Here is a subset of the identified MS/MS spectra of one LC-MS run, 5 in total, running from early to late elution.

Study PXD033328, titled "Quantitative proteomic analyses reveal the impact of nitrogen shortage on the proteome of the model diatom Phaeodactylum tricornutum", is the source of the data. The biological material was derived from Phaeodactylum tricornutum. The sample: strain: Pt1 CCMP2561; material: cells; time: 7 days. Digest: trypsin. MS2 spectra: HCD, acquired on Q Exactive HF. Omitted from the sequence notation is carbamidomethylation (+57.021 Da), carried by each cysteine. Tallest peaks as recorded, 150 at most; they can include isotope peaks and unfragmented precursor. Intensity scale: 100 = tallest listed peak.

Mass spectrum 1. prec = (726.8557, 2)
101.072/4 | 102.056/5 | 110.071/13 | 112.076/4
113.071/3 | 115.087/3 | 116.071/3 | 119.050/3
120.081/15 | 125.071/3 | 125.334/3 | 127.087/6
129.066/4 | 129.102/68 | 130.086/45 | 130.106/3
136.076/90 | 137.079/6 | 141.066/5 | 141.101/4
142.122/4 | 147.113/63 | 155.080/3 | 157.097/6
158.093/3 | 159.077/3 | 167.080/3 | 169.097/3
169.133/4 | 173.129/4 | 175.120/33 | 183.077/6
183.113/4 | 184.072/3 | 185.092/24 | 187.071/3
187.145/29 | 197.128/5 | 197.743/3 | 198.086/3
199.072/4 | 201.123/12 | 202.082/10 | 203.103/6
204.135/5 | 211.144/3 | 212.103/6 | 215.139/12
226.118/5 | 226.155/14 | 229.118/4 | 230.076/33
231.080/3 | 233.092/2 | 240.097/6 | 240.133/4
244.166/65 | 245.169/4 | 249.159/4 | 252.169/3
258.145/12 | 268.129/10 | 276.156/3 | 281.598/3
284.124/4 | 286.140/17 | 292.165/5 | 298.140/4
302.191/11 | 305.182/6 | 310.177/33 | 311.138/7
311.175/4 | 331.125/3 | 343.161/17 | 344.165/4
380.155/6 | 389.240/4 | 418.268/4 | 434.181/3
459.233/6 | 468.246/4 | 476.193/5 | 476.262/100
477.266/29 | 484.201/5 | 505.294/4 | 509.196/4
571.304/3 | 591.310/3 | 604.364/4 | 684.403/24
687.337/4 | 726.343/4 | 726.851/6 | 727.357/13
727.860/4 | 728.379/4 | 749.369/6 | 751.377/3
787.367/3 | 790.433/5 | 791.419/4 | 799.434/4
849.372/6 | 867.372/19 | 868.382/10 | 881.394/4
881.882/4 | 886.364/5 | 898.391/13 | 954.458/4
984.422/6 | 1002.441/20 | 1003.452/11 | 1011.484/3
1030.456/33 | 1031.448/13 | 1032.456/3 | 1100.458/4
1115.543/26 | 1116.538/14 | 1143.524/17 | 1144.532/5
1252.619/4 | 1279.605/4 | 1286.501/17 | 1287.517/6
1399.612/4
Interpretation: NDLAM[Oxidation]TGEVSLTGK with an M+1 precursor
Certainty: 99%
Modifications: oxidation on M5
Calculated mass: 1450.6974 Da
Species: Phaeodactylum tricornutum
Neutral mass: 1451.697 Da (M+1 peak)
Residues the ladder does not order: N1-D2, A4-T6, G7-E8
Labelled peaks: y1 147.113, y2 204.135, y3 305.182, y4 418.268, y5 505.294, y6 604.364, y8 790.433, b2 230.076, b3 343.161, y1-H2O 129.102, y1-NH3 130.086, a2 202.082, E immonium 102.056, y1-H2O isotope 130.106, b2 isotope 231.080, b3 isotope 344.165

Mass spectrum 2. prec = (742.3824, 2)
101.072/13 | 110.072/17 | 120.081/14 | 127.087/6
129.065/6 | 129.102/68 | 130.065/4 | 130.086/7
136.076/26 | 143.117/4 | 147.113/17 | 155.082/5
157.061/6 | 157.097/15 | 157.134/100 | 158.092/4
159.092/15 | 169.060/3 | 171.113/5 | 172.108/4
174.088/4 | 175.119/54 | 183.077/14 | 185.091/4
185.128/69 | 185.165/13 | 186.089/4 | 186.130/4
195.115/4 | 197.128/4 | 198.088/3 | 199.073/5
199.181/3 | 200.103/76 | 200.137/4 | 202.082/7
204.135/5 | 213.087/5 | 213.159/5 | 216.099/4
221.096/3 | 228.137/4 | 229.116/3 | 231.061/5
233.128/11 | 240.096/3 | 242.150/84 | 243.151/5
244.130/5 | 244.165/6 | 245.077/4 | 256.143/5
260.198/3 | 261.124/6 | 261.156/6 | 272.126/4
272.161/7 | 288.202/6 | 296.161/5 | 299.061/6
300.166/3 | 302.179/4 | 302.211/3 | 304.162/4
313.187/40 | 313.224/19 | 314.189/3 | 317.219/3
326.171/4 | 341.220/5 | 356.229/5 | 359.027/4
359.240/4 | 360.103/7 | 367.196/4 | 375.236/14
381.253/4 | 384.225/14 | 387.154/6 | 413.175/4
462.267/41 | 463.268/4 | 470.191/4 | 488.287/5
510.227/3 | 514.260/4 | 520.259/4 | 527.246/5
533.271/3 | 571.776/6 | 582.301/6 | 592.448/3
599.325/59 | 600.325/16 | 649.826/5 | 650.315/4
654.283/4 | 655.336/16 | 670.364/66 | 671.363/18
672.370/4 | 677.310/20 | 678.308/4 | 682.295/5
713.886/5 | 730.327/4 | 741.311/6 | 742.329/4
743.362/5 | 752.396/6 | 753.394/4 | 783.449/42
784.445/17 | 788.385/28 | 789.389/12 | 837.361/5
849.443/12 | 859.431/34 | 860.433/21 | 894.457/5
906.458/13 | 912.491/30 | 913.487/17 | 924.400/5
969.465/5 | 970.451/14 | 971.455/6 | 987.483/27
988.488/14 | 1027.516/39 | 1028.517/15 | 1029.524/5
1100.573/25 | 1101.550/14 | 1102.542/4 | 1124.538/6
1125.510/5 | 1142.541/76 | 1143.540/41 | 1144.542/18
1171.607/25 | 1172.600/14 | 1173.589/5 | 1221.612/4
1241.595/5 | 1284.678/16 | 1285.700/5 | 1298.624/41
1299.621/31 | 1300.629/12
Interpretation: ALGVDDELAHSSLR with an M+1 precursor
Certainty: 99%
Modifications: none
Calculated mass: 1481.7474 Da
Species: Phaeodactylum tricornutum
Neutral mass: 1482.750 Da (M+1 peak)
Residues the ladder does not order: A1-L2
Labelled peaks: y1 175.119, y2 288.202, y3 375.236, y4 462.267, y5 599.325, y6 670.364, y7 783.449, y8 912.491, y9 1027.516, y9++ 514.260, y10 1142.541, y10++ 571.776, y12 1298.624, y12++ 649.826, b2 185.128, b3 242.150, b4 341.220, y1-NH3 158.092, y5-NH3 582.301, y10-H2O 1124.538, y10-NH3 1125.510, b7-H2O 682.295, a2 157.134, a4 313.224, internal GV-CO 129.102, internal LG-CO 143.117, internal GV 157.097, internal LG 171.113, internal DD 231.061, internal DE 245.077, internal GVD 272.126, internal DDE 360.103, internal GVDD 387.154, H immonium 110.072, b2 isotope 186.130, b3 isotope 243.151, y4 isotope 463.268, y5 isotope 600.325, y6 isotope 671.363, y6 2nd isotope 672.370, y7 isotope 784.445, y8 isotope 913.487, y9 isotope 1028.517, y9 2nd isotope 1029.524, y10 isotope 1143.540, y10 2nd isotope 1144.542, y12 isotope 1299.621, y12 2nd isotope 1300.629

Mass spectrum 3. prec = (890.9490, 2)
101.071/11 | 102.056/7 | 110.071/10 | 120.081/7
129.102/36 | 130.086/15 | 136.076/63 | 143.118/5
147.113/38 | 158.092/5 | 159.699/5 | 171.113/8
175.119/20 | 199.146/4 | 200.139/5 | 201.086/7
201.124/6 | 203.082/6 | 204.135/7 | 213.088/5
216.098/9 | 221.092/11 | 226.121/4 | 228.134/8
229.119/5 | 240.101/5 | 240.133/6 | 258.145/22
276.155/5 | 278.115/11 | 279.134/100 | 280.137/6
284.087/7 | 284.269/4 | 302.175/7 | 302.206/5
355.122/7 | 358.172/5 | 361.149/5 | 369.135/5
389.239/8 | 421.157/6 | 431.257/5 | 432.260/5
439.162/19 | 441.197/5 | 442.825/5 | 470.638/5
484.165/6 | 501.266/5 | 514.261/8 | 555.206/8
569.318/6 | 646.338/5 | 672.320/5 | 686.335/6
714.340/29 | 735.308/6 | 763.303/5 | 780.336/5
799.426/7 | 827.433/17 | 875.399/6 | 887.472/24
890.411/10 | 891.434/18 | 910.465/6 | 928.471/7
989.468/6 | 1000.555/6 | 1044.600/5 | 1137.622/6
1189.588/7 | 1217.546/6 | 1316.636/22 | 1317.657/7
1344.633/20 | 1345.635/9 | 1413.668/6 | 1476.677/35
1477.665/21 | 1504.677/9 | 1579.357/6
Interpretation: QGDAEAAHILQQELEK with an M+1 precursor
Certainty: 90%
Modifications: none
Calculated mass: 1778.8799 Da
Species: Phaeodactylum tricornutum
Neutral mass: 1779.883 Da (M+1 peak)
Residues the ladder does not order: Q1-A7, L10-Q11, Q12-E13
Labelled peaks: y1 147.113, y2 276.155, y3 389.239, y5 646.338, y7 887.472, y8 1000.555, y9 1137.622, y9++ 569.318, y1-H2O 129.102, y1-NH3 130.086, y2-H2O 258.145, b3-NH3 284.087, b4-NH3 355.122, b5-NH3 484.165, b6-NH3 555.206, b8-NH3 763.303, b9-H2O 875.399, b10-NH3 989.468, a1 101.071, a2 158.092, E immonium 102.056, H immonium 110.071

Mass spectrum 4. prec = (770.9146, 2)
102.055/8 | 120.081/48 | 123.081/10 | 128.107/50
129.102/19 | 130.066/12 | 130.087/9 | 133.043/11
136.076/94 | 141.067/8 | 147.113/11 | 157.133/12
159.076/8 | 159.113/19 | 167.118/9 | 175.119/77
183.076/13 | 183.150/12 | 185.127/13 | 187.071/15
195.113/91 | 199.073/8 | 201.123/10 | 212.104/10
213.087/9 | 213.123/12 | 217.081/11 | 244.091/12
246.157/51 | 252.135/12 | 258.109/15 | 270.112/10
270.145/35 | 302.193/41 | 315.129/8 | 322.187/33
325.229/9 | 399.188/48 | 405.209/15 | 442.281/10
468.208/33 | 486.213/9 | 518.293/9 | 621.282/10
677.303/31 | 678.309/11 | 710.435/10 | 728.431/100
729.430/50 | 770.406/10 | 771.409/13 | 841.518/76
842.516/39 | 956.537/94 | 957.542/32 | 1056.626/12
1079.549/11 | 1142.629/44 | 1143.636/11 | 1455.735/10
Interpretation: [Acetyl]-LGGESVDLPLLTER
Certainty: 90%
Modifications: acetylation on the N-terminus
Calculated mass: 1539.8144 Da
Species: Phaeodactylum tricornutum
Neutral mass: 1539.815 Da
Residues the ladder does not order: L1-G2, S5-V6, P9-L10, T12-E13
Labelled peaks: y1 175.119, y3 405.209, y4 518.293, y6 728.431, y7 841.518, y8 956.537, b2 213.123, b3 270.145, b4 399.188, b2-H2O 195.113, b3-H2O 252.135, b5-H2O 468.208, a1 128.107, a2 185.127, internal GE-CO 159.076, internal GE 187.071, internal ES-H2O 199.073, internal ES 217.081, internal GGE 244.091, E immonium 102.055, y6 isotope 729.430, y7 isotope 842.516, y8 isotope 957.542

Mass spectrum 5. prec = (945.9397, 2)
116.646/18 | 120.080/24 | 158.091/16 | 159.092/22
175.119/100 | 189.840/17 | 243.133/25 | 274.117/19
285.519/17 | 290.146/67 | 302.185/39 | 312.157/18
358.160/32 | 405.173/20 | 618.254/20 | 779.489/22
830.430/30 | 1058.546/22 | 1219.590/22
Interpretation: LEDWQCDILQAIDDR with an M+1 precursor
Certainty: 99%
Modifications: only the fixed ones
Calculated mass: 1888.8625 Da
Species: Phaeodactylum tricornutum
Neutral mass: 1889.865 Da (M+1 peak)
Residues the ladder does not order: L1-E2, W4-C6, D7-I8, L9-I12
Labelled peaks: y1 175.119, y2 290.146, y3 405.173, y7 830.430, y9 1058.546, b2 243.133, b3 358.160, y1-NH3 158.091, W immonium 159.092